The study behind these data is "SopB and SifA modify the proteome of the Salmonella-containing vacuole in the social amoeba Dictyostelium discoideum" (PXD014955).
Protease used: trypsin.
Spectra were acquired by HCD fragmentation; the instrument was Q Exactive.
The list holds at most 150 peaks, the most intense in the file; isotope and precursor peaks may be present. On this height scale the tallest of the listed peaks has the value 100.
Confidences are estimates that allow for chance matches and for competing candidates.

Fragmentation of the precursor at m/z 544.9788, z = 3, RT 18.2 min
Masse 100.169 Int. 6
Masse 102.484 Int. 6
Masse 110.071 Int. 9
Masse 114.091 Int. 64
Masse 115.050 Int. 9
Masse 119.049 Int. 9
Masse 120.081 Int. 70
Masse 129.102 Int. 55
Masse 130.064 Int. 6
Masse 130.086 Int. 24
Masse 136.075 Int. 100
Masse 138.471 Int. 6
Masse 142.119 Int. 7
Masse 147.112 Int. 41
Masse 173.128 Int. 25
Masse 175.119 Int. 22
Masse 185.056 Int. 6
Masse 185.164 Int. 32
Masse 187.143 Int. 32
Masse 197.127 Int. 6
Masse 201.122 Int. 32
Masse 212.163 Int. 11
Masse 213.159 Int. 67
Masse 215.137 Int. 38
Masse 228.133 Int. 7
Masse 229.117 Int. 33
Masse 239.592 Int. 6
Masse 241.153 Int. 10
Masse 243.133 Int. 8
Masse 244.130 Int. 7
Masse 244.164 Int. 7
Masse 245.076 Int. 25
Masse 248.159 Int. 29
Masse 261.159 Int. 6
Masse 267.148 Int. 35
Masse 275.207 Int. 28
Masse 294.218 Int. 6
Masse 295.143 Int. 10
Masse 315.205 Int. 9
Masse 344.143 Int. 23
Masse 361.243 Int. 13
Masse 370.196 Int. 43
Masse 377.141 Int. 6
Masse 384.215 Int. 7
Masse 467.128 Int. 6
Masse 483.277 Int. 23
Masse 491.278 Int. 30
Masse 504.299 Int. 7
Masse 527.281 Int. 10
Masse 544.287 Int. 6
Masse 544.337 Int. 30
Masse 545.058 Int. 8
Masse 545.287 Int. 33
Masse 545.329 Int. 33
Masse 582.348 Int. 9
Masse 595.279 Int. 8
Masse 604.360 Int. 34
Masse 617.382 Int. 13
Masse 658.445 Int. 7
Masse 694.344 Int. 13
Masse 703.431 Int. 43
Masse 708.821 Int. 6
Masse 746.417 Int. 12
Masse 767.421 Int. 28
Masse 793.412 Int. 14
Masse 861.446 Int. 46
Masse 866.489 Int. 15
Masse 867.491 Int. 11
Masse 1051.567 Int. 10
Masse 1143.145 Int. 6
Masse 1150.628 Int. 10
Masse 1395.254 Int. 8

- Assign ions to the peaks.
  114.091 a1, 129.102 y1-H2O, 130.086 y1-NH3, 136.075 Imm-Y, 147.112 y1, 187.143 LT-CO internal, 197.127 LT-H2O internal, 201.122 VE-CO internal, 213.159 a2, 215.137 LT internal, 229.117 VE internal, 241.153 b2, 243.133 EI internal, 275.207 y2, 370.196 b3, 483.277 b4, 491.278 y4, 582.348 b5, 604.360 y5, 703.431 y6, 746.417 y13(2+), 767.421 b7, 866.489 y7, 867.491 y7 isotope, 1051.567 y9, 1150.628 y10

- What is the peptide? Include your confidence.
  (ac)-VVEIVNAYVLTDKK
Match probability: 90%